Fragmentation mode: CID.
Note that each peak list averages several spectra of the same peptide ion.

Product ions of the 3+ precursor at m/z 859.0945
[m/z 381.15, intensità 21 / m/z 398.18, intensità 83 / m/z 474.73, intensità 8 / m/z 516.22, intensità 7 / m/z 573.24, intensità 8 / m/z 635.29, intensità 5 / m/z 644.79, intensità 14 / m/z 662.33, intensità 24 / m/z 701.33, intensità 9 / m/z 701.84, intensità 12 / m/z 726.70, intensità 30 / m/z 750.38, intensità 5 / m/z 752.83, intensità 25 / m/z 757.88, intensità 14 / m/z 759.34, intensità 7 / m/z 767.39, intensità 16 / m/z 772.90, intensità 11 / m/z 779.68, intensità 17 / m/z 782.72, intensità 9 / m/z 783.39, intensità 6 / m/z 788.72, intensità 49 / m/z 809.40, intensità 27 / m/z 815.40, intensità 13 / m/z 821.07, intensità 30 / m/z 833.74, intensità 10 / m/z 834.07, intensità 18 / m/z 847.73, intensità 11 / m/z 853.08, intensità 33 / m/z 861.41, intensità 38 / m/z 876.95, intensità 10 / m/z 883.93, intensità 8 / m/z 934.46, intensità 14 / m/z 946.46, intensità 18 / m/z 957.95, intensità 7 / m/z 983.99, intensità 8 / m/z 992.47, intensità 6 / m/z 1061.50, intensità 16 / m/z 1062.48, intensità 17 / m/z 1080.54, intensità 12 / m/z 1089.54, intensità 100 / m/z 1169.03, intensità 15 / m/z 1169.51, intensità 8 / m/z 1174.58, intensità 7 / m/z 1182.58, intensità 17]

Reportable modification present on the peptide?
Yes, deamidation on N15.

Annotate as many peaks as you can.
ion	m/z
y6	662.33
y7	809.40
y8	946.46
y9	1061.50
y10	1174.58
y14++	772.90
y16++	876.95
y17++	934.46
y18++	983.99
y20++	1089.54
y20+++	726.70
y21++	1182.58
y21+++	788.72
y22+++	821.07
b3	398.18
b9++	516.22
b12++	644.79
b13++	701.33
b14++	757.88
b15++	815.40
b16++	883.93
y20-H2O++	1080.54
b3-NH3	381.15
precursor-H2O+++	853.08
b13++ 13C	701.84

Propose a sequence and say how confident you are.
* NPWPNVDAHSGLLLN(+0.98)HFGLSETR (0.99)